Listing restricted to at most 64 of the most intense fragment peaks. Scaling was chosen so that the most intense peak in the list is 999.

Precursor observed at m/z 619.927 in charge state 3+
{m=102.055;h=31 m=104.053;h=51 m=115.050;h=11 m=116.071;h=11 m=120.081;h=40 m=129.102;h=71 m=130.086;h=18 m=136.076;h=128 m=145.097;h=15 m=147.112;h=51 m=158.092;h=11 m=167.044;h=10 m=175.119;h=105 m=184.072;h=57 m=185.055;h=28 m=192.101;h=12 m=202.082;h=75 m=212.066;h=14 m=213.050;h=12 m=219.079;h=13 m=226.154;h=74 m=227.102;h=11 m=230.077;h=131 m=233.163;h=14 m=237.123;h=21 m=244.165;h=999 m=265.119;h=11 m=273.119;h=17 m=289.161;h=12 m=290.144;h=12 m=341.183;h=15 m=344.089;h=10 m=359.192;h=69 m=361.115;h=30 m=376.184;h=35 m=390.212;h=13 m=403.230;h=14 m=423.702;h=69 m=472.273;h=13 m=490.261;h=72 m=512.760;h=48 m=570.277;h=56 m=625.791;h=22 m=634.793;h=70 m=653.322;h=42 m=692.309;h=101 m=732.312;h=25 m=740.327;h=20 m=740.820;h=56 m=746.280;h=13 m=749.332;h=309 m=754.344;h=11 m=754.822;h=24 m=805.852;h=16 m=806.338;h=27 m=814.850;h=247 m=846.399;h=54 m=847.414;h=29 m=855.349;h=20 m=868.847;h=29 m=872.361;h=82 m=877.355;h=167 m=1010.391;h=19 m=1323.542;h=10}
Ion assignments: 102.055 immonium E; 104.053 immonium M; 136.076 immonium Y; 158.092 y1-NH3; 175.119 y1; 202.082 a2; 212.066 b2-H2O; 213.050 b2-NH3; 230.077 b2; 237.123 y4-NH3++; 265.119 internal TY; 273.119 y2-NH3; 290.144 y2; 344.089 b3-NH3; 361.115 b3; 403.230 y3; 490.261 y4; 512.760 y8++; 570.277 y9++; 625.791 y10-H2O++; 634.793 y10++; 653.322 y5; 692.309 y11++; 740.327 y12-H2O++; 740.820 y12-NH3++; 749.332 y12++; 805.852 y13-H2O++; 806.338 y13-NH3++; 814.850 y13++; 872.361 y14++
Putative peptide: NDMNDEDRNTYSLDR
Conf.: 0.99
Calculated mass: 1856.7595 Da
Matched intensity: 47%
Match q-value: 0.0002
Protein: C3H1-type domain-containing protein (AXG93_3661s1340, A0A176VJI4)
Protein's organism: Marchantia polymorpha
Observed mass: 1856.759 Da
Residues whose order the peaks leave open: R8-T10

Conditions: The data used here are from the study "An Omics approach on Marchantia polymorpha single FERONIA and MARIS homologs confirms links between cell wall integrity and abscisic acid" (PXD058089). The sample was taken from Marchantia polymorpha. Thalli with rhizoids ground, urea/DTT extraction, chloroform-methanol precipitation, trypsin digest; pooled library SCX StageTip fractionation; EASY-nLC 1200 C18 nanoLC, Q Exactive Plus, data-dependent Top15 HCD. Digestion was done with trypsin. The peptide ions were fragmented by HCD; the mass spectrometer was Q Exactive Plus.